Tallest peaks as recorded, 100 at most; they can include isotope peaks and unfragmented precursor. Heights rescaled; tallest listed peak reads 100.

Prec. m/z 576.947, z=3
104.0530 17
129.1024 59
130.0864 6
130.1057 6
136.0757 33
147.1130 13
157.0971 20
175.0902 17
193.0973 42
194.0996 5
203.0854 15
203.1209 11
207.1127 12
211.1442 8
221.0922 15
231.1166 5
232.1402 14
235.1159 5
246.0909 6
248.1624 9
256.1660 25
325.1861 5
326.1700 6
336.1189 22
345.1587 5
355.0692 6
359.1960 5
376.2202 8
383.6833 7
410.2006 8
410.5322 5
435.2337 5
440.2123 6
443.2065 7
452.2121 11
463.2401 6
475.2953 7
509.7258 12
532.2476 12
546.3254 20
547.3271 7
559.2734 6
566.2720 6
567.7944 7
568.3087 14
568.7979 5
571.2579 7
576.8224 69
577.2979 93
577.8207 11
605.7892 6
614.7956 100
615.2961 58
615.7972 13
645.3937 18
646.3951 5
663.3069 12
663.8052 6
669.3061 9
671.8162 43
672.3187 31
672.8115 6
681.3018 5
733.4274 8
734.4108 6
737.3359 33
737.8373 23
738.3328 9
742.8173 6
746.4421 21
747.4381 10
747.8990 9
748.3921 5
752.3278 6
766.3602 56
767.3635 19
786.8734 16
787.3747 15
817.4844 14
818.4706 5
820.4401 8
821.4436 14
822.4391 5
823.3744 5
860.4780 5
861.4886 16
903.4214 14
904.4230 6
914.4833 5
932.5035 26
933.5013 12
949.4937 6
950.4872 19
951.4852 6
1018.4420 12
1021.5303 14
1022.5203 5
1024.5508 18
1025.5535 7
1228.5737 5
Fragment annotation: {"104.05": "imm(M)", "129.10": "a2", "130.11": "a2 iso1", "157.10": "b2", "203.12": "int(VM-CO)", "211.14": "int(PI)", "231.12": "int(VM)", "232.14": "y2", "246.09": "int(MN)", "256.17": "b3", "325.19": "int(NPI)", "326.17": "int(PID)", "345.16": "int(VMN)", "383.68": "y8++", "440.21": "int(NPID)", "443.21": "y9-H2O++", "452.21": "y9++", "509.73": "y10++", "532.25": "y6", "566.27": "y11++", "605.79": "y12-H2O++", "614.80": "y12++", "615.30": "y12++ iso1", "615.80": "y12++ iso2", "663.31": "y13-NH3++", "663.81": "y13-NH3++ iso1", "669.31": "y7", "671.82": "y13++", "672.32": "y13++ iso1", "737.34": "y14++", "737.84": "y14++ iso1", "738.33": "y14++ iso2", "766.36": "y8", "767.36": "y8 iso1", "786.87": "y15++", "787.37": "y15++ iso1", "903.42": "y9", "904.42": "y9 iso1", "1018.44": "y10", "1228.57": "y12"}
Top hit: GVVMNPIDHPHGGGEGR (99%)
Modified residues: none
Calculated monoisotopic mass: 1727.8162 Da
Source protein: Large ribosomal subunit protein uL2 (rplB, A0A221K325)
Residues: 222-238

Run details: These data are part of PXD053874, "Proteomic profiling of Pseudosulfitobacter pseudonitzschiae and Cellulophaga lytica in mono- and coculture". The study's record names Cellulophaga lytica and Pseudosulfitobacter pseudonitzschiae. Recorded for this sample: material: cells from agar colonies; medium: RMAR agar (1.2% agar). Cleavage enzyme: trypsin. Acquired on Orbitrap Exploris 480 with HCD.